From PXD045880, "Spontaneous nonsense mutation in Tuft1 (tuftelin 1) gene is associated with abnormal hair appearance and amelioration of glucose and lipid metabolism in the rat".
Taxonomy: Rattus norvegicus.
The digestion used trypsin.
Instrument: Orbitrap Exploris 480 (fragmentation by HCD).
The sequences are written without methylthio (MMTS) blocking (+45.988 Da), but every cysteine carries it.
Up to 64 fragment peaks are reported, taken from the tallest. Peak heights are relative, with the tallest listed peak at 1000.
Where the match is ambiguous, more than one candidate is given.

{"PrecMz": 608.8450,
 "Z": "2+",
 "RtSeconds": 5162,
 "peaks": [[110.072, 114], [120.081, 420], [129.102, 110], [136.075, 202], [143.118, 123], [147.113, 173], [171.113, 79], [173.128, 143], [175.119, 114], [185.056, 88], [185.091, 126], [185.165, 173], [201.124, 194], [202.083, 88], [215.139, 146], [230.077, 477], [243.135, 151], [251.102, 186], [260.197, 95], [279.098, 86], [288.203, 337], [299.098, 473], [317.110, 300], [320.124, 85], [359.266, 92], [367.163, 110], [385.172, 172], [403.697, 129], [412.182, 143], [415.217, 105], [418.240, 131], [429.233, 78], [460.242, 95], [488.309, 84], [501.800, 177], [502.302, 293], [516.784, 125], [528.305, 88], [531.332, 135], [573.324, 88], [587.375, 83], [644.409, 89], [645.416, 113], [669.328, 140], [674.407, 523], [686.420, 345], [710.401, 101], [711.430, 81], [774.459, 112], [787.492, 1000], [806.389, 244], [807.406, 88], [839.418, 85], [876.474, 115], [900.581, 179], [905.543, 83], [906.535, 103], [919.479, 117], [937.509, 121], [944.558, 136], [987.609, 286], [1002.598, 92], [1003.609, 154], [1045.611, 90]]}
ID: DNSILSVEVIK (0.99)
PTMs: none; Molecular formula: C53H93N13O19; Monoisotopic mass: 1215.6711 Da; Precursor error: +3.6 ppm; Intensity explained: 39%; Bonds covered: 9 of 10; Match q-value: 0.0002; Residues whose order the peaks leave open: D1-N2
Fragment ions:
m/z 129.10: y1-H2O
m/z 147.11: y1
m/z 202.08: a2
m/z 230.08: b2
m/z 260.20: y2
m/z 299.10: b3-H2O
m/z 317.11: b3
m/z 359.27: y3
m/z 412.18: b4-H2O
m/z 415.22: internal SVEV
m/z 429.23: internal LSVE
m/z 488.31: y4
m/z 587.38: y5
m/z 674.41: y6
m/z 787.49: y7
m/z 900.58: y8
m/z 987.61: y9